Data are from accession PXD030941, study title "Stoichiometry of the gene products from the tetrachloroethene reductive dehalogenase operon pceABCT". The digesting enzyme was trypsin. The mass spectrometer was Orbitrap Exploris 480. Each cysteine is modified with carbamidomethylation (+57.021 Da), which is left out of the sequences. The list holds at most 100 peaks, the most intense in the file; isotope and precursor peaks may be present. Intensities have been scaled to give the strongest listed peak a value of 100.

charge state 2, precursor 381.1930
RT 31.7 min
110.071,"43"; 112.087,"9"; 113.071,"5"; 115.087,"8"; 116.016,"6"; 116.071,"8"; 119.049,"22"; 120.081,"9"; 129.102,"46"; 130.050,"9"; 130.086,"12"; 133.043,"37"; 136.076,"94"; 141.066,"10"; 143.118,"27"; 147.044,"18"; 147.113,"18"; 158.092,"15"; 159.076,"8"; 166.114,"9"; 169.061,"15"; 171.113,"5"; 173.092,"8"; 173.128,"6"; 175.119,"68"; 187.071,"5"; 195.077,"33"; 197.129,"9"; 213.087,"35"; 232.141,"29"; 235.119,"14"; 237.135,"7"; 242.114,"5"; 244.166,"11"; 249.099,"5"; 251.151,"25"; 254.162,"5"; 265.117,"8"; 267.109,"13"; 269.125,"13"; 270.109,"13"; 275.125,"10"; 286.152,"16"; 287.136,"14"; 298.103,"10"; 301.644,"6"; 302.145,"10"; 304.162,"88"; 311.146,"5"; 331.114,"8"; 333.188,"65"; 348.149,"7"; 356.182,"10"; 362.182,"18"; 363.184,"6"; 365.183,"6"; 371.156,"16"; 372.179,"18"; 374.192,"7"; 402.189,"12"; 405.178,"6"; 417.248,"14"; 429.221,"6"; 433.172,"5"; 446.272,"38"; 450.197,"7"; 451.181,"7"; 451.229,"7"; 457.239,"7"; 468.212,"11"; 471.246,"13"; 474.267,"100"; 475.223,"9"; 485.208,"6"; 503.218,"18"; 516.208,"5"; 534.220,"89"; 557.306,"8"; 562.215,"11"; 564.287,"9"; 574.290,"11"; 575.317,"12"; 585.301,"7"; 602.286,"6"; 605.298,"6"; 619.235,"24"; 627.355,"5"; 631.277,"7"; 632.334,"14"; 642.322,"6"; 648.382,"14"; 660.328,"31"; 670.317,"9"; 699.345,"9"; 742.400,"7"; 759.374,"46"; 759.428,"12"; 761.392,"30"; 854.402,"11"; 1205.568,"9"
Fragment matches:
175.12 → y_1
232.14 → y_2
333.19 → y_3
446.27 → y_4
575.32 → y_5
632.33 → y_6
187.07 → b_2
158.09 → y_1-17
557.31 → y_5-18
169.06 → b_2-18
298.10 → b_3-18
159.08 → a_2
112.09 → imm(R-17)
Match: EGELTGR [high]
Elemental formula: C30H52N10O13
Calculated mass: 760.3715 Da
Cleavages seen: 6 of 6
Neutral mass: 760.371 Da